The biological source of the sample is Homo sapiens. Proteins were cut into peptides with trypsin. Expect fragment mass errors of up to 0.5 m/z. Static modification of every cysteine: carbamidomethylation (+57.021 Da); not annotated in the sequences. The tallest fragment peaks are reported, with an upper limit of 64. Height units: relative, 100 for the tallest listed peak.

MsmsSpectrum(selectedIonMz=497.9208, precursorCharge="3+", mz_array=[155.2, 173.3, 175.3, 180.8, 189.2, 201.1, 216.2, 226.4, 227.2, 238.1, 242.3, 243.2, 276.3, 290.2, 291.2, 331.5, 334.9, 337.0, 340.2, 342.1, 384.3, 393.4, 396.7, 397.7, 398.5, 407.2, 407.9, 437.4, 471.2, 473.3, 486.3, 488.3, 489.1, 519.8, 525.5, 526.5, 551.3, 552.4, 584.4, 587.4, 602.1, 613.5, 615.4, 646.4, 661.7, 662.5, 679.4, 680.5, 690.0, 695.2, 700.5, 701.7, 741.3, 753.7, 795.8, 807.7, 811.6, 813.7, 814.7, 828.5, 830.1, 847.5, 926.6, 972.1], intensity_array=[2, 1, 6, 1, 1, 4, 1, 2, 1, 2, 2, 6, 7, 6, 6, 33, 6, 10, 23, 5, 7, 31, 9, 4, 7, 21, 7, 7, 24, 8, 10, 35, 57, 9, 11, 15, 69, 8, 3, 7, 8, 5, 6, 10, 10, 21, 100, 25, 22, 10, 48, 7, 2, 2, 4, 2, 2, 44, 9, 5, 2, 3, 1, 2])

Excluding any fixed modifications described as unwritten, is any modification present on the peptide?
Yes, namely oxidation on M10.

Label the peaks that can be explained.
y1 +R 175.3
y2 +D 290.2
y3 +M[Oxidation] 437.4
y4 +N 551.3
y4++ 276.3
y5 +Q 679.4
y5++ 340.2
y6++ +I 396.7
y10++ 646.4
y11++ +S 690.0
b2 +LS 201.1
b5 +KEE 587.4
b6 +L 700.5
b7 +I 813.7
b7++ 407.2
b8++ +Q 471.2
b10++ +NM[Oxidation] 602.1
y4 M+1 552.4
y5 M+1 680.5
b6 M+1 701.7
b7 M+1 814.7

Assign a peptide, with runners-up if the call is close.
  LSKEELIQNM[Oxidation]DR (confidence 99%)

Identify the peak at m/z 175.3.
That peak, m/z 175.3, is y1: the last residue (R), charge 1+.

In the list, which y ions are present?
y1, y2, y3, y4, y5, y6, y10 and y11.

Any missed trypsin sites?
1 skipped, after K3.